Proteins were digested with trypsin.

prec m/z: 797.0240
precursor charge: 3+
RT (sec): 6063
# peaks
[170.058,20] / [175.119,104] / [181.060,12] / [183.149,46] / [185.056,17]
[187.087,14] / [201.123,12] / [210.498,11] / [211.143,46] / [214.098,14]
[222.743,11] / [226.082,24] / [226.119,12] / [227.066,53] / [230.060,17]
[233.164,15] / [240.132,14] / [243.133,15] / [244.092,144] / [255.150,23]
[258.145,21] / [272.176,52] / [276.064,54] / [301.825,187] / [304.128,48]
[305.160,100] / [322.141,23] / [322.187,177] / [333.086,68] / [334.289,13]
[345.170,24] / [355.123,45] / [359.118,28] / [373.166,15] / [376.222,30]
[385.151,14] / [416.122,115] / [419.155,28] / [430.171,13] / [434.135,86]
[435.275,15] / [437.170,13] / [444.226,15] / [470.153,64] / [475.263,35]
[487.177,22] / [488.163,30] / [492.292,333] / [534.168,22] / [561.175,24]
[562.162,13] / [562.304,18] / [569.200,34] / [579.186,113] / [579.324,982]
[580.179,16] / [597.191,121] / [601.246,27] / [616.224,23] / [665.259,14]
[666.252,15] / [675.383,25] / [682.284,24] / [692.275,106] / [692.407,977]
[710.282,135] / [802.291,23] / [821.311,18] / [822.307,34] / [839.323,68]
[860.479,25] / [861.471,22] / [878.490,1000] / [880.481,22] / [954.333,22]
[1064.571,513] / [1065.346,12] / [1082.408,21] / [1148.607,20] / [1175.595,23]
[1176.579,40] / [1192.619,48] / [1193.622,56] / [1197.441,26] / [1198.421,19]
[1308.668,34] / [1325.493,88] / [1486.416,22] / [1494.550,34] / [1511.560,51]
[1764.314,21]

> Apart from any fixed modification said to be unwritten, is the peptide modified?
Yes, the peptide carries carbamidomethylation on C1.

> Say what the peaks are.
878.490 (y7), 579.324 (y5), 692.407 (y6), 1064.571 (y8), 492.292 (y4), 322.187 (y2), 244.092 (int(DQ)), 710.282 (b6), 597.191 (b5), 416.122 (b4-H2O), 579.186 (b5-H2O), 692.275 (b6-H2O), 175.119 (y1), 305.160 (y2-NH3), 1325.493 (b11), 434.135 (b4), 839.323 (b7), 333.086 (b3), 1193.622 (y9 iso1), 276.064 (b2), 1511.560 (b12), 1192.619 (y9), 304.128 (int(GTY-H2O)), 475.263 (y4-NH3), 569.200 (a5), 1494.550 (b12-NH3), 488.163 (int(EDQD)), 359.118 (int(DQD)), 1197.441 (b10), 860.479 (y7-H2O), 675.383 (y6-NH3), 682.284 (a6), 345.170 (int(WW-CO)), 1175.595 (y9-NH3), 322.141 (int(GTY)), 487.177 (int(DQDQ)), 861.471 (y7-NH3), 258.145 (int(LSG)), 1082.408 (b9), 821.311 (b7-H2O), 562.304 (y5-NH3), 243.133 (int(IE)), 444.226 (int(WLSG)), 435.275 (y3), 373.166 (int(WW)), 240.132 (int(LSG-H2O)), 430.171 (int(DQW)), 437.170 (int(DGTY)), 201.123 (int(LS))

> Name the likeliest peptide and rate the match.
C[Carbamidomethyl]DGTYIEDQDQWWLSGIFR (0.99)

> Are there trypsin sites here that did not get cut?
The peptide contains none.

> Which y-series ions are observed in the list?
y1, y2, y3, y4, y5, y6, y7, y8 and y9.